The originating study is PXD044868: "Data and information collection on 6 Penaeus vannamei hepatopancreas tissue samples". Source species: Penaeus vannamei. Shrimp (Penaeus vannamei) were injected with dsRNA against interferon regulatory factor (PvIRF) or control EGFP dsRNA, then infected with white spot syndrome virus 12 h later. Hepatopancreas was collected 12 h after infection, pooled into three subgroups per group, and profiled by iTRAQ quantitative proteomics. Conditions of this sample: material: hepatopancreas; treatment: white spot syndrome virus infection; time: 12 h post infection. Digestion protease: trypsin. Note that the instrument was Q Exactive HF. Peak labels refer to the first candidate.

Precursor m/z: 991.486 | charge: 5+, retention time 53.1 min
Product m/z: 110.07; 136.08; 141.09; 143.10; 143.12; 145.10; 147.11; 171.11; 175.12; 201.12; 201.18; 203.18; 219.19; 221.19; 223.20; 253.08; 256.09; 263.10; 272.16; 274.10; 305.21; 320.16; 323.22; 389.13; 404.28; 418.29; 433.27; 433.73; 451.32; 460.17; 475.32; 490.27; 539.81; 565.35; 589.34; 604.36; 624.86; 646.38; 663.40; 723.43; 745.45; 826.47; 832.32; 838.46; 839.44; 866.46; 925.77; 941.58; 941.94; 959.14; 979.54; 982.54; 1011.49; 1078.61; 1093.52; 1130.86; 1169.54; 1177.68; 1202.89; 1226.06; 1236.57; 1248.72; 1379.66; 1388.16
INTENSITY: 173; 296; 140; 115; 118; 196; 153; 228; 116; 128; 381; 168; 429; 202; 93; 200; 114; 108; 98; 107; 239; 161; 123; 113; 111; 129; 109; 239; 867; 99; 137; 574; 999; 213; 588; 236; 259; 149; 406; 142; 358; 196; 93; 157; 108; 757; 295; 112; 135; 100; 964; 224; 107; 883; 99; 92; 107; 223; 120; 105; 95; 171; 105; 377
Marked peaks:
* 451.32 = y1 +K(itraq8)
* 663.40 = y3 +PD
* 826.47 = y4 +Y
* 982.54 = y6 +GV
* 1226.06 = y18^2+
* 1388.16 = y21^2+ +PNL
* 925.77 = y21^3+
* 1011.49 = y24^3+ +SAV
* 1130.86 = y28^3+
* 1202.89 = y30^3+ +TD
* 475.32 = b2 +(itraq8)-GL
* 604.36 = b3 +E
* 866.46 = b5 +FD
* 979.54 = b6 +L
* 1078.61 = b7 +V
* 1177.68 = b8 +V
* 1248.72 = b9 +A
* 646.38 = y3-NH3
* 1379.66 = y21-NH3^2+
* 838.46 = a5
* 171.11 = internal VA
* 201.12 = internal VT
* 263.10 = internal FD
* 272.16 = internal AVT
* 320.16 = internal GVY
* 389.13 = internal TDGD
* 110.07 = imm(H)
* 136.08 = imm(Y)
Best candidate: (itraq8)-GLEFDLVVAVTDGDADSAVPNLHENTEYNHYGSHGVYPDK(itraq8)
Chance of being right: 0.90
Alternative assignments: n/a
Mods: an iTRAQ 8-plex tag on the N-terminus and an iTRAQ 8-plex tag on K40; Formula: C205[13C]14H326N56[15N]2O73; Explained intensity: 51%; Observed mass: 4952.394 Da; Order taken from the database: G1-L2, F4-D5, T11-D12, G13-D16, S17-V19, P20-L22, H23-H34, G35-V36, P38-D39